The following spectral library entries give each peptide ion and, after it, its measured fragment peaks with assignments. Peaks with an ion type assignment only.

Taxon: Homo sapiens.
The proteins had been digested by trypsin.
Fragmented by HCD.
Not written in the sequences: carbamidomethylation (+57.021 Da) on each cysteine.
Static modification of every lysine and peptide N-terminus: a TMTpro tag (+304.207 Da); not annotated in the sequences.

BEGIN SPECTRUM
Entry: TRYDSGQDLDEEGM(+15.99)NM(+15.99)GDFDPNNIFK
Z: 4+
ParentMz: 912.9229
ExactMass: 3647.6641
120.080 / 17 (F immonium), 184.107 / 4 (internal PN-CO), 205.064 / 3 (internal GM(+15.99)), 212.102 / 17 (internal PN), 213.087 / 3 (internal DP), 262.085 / 3 (internal M(+15.99)N), 305.213 / 8 (cleaved tag), 326.145 / 20 (internal PNN),
327.129 / 3 (internal DPN), 420.730 / 6 (b4 2+), 439.229 / 8 (internal PNNI), 441.172 / 3 (internal DPNN), 451.319 / 40 (y1), 518.808 / 5 (y6 2+), 556.786 / 3 (b7 2+), 598.387 / 100 (y2),
614.298 / 24 (b8 2+), 670.840 / 8 (b9 2+), 711.470 / 14 (y3), 728.353 / 25 (b10 2+), 792.874 / 13 (b11 2+), 825.513 / 8 (y4), 840.453 / 10 (b4), 857.395 / 13 (b12 2+),
885.906 / 11 (b13 2+), 939.557 / 4 (y5), 959.424 / 7 (b14 2+), 1016.444 / 5 (b15 2+), 1019.581 / 5 (y6-NH3), 1036.608 / 13 (y6), 1227.590 / 11 (b8), 1307.032 / 4 (b20 2+),
1455.698 / 8 (b10)
END SPECTRUM
Est. probability: 99%

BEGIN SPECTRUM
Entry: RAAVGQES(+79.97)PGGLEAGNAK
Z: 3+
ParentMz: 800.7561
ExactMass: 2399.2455
212.102 / 15 (internal PGG), 305.213 / 16 (cleaved tag), 444.271 / 12 (b6 2+), 451.318 / 57 (y1), 461.316 / 9 (b1), 508.793 / 19 (b7 2+), 522.355 / 41 (y2), 543.303 / 100 (b8-H3PO4 2+),
552.308 / 9 (y9-NH3 2+), 586.361 / 16 (b3-NH3), 591.830 / 9 (b9-H3PO4 2+), 609.342 / 14 (y10 2+), 620.341 / 19 (b10-H3PO4 2+), 636.398 / 20 (y3), 648.851 / 30 (b11-H3PO4 2+), 674.461 / 13 (a4),
685.430 / 16 (b4-NH3), 693.419 / 60 (y4), 702.455 / 12 (b4), 705.392 / 23 (b12-H3PO4 2+), 759.477 / 11 (b5), 764.456 / 62 (y5), 768.094 / 74 (prec-H3PO4 3+), 769.913 / 33 (b13-H3PO4 2+),
770.415 / 44 (b13-H3PO4 2+ iso1), 795.083 / 9 (prec-NH3 3+), 859.540 / 14 (a6), 870.509 / 10 (b6-NH3), 875.486 / 13 (y6-H2O), 887.536 / 15 (b6), 893.497 / 31 (y6), 988.581 / 18 (a7),
1016.575 / 16 (b7), 1085.600 / 43 (b8-H3PO4), 1120.625 / 8 (y9), 1217.677 / 33 (y10)
END SPECTRUM
Est. probability: 99%